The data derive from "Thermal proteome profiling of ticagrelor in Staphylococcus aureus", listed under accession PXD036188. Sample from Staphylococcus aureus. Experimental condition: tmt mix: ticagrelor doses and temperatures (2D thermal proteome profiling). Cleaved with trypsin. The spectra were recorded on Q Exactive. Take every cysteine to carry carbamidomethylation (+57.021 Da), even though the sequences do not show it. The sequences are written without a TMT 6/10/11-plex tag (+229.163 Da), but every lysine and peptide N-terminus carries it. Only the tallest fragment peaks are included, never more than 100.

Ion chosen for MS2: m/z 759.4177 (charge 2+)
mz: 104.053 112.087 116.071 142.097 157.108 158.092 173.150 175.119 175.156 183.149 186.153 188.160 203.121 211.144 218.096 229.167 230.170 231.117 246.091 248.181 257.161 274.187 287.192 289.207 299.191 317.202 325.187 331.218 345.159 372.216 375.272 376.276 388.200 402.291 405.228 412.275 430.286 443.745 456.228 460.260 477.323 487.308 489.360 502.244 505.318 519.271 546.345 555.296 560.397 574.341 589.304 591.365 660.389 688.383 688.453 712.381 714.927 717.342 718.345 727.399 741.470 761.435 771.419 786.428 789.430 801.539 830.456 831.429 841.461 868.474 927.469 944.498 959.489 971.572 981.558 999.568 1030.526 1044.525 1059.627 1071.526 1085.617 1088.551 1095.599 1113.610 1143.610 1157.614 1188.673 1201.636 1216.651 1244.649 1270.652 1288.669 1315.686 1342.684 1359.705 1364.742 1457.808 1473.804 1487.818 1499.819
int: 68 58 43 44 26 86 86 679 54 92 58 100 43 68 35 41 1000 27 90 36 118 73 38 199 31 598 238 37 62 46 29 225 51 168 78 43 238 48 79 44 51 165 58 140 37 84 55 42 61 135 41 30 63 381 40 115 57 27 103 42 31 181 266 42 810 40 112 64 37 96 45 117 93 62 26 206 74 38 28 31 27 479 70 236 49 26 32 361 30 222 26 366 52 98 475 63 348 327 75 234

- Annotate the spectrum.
  104.053: immonium M, 112.087: immonium R-NH3, 157.108: y1-H2O, 158.092: y1-NH3, 175.119: y1, 183.149: PI-CO internal, 203.121: MV-CO internal, 211.144: PI internal, 218.096: NM-CO internal, 230.170: cleaved tag, 231.117: MV internal, 246.091: NM internal, 257.161: y2-NH3, 274.187: y2, 289.207: a1, 317.202: b1, 325.187: PIN internal, 345.159: NMV internal, 388.200: y3-NH3, 402.291: a2, 405.228: y3, 412.275: b2-H2O, 430.286: b2, 456.228: PINM internal, 487.308: b3, 502.244: y4-NH3, 519.271: y4, 546.345: a4, 555.296: PINMV internal, 574.341: b4, 660.389: a5, 688.383: b5, 712.381: y6-NH3, 761.435: a6, 771.419: b6-H2O, 789.430: b6, 830.456: y7, 868.474: b7-H2O, 927.469: y8-NH3, 944.498: y8, 971.572: a8, 981.558: b8-H2O, 999.568: b8, 1071.526: y10-NH3, 1085.617: a9, 1088.551: y10, 1095.599: b9-H2O, 1113.610: b9, 1201.636: y11, 1216.651: a10, 1244.649: b10

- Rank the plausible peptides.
  1. SLGSNTPINMVR, secure

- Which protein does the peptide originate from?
  Small ribosomal subunit protein uS5 (rpsE, P66578), residues 127 to 138.

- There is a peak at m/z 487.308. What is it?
  m/z 487.308 represents b3, namely the first 3 residues (SLG), charge 1+.

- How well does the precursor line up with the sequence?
  theoretical_mz=759.4190; error=-1.7 ppm.